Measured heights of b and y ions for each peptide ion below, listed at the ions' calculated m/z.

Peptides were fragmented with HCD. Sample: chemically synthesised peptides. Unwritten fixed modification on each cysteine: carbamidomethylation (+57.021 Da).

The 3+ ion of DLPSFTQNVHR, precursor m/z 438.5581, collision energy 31
[156.593] 0.01 [y2++]
[175.119] 0.52 [y1+]
[206.127] 0.03 [y3++]
[229.118] 0.16 [b2+]
[312.178] 0.31 [y2+]
[327.178] 0.04 [y5++]
[377.701] 0.16 [y6++]
[411.246] 0.16 [y3+]
[451.236] 0.14 [y7++]
[494.752] 0.17 [y8++]
[525.289] 0.21 [y4+]
[543.278] 1.00 [y9++]
[653.348] 0.13 [y5+]
[754.395] 0.21 [y6+]
[901.464] 0.14 [y7+]
[988.496] 0.19 [y8+]

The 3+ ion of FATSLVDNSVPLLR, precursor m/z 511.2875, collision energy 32
[175.119] 0.15 [y1+]
[219.113] 0.11 [b2+]
[249.674] 0.15 [y4++]
[288.203] 0.04 [y2+]
[320.160] 0.04 [b3+]
[401.287] 0.06 [y3+]
[498.340] 1.00 [y4+]
[520.277] 0.05 [b5+]
[597.408] 0.07 [y5+]
[619.345] 0.02 [b6+]
[684.440] 0.03 [y6+]
[734.372] 0.04 [b7+]
[798.483] 0.01 [y7+]
[848.415] 0.03 [b8+]
[913.510] 0.03 [y8+]
[935.447] 0.03 [b9+]
[1012.579] 0.01 [y9+]

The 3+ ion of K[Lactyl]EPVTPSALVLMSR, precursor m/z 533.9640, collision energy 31
[175.119] 0.40 [y1+]
[253.641] 0.01 [y4++]
[262.151] 0.11 [y2+]
[303.176] 0.06 [y5++]
[330.166] 0.14 [b2+]
[362.697] 0.01 [b6++]
[393.191] 0.39 [y3+]
[406.213] 0.09 [b7++]
[427.219] 0.04 [b3+]
[441.732] 0.03 [b8++]
[487.279] 0.11 [y9++]
[498.274] 0.08 [b9++]
[506.276] 1.00 [y4+]
[526.287] 0.12 [b4+]
[537.802] 0.01 [y10++]
[547.808] 0.02 [b10++]
[587.337] 0.02 [y11++]
[604.350] 0.02 [b11++]
[605.344] 0.66 [y5+]
[627.335] 0.24 [b5+]
[635.863] 0.01 [y12++]
[718.428] 0.22 [y6+]
[789.465] 0.12 [y7+]
[811.420] 0.02 [b7+]
[876.497] 0.10 [y8+]
[882.457] 0.31 [b8+]
[973.550] 0.08 [y9+]
[995.541] 0.08 [b9+]